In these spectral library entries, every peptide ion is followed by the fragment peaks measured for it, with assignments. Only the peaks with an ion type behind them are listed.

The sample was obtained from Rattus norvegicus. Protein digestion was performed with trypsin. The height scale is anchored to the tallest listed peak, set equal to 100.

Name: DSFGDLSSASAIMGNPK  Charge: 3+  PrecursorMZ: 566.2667
(104.053,11) = imm M|(120.081,100) = imm F
(129.102,14) = y1-H2O|(130.086,6) = y1-NH3
(131.081,11) = internal SA-CO|(147.112,13) = y1
(159.076,8) = internal SA|(173.128,5) = internal LS-CO
(175.071,26) = a2|(201.123,12) = internal LS
(203.066,13) = b2|(207.112,7) = internal SF-CO
(226.154,15) = y2-H2O|(235.107,5) = internal SF
(244.165,62) = y2|(303.112,6) = internal MGN
(320.123,21) = internal FGD|(332.123,8) = b3-H2O
(341.181,8) = y3-NH3|(358.208,7) = y3
(373.174,9) = internal GDLS|(398.202,9) = y4-NH3
(407.155,6) = b4|(415.229,28) = y4
(522.182,5) = b5|(546.269,39) = y5
(659.353,18) = y6|(730.388,7) = y7
(817.422,8) = y8
ID confidence: almost certain

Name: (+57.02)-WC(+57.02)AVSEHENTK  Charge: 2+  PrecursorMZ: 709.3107
(110.071,21) = imm H|(129.102,15) = y1-H2O
(130.086,6) = y1-NH3|(147.112,11) = y1
(216.112,100) = a1|(248.159,6) = y2
(267.108,8) = internal EH|(354.139,4) = internal SEH
(362.202,8) = y3|(376.143,7) = a2
(404.137,6) = b2|(475.175,5) = b3
(483.180,5) = internal SEHE|(491.244,6) = y4
(628.302,12) = y5|(844.375,13) = y7
(943.447,6) = y8|(1014.482,9) = y9
(1174.513,10) = y10
ID confidence: highly likely

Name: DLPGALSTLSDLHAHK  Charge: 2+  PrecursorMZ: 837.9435
(110.071,54) = imm H|(129.102,22) = y1-H2O
(130.086,15) = y1-NH3|(147.113,17) = y1
(201.123,46) = a2|(226.118,100) = internal PGA
(266.160,10) = y2-H2O|(284.172,16) = y2
(339.202,20) = internal LPGA|(492.267,13) = y4
(605.349,15) = y5|(723.886,14) = y14(2+)
(807.409,15) = y7|(920.489,13) = y8
(1021.543,15) = y9|(1108.571,31) = y10
(1221.656,14) = y11|(1349.713,11) = y13
ID confidence: almost certain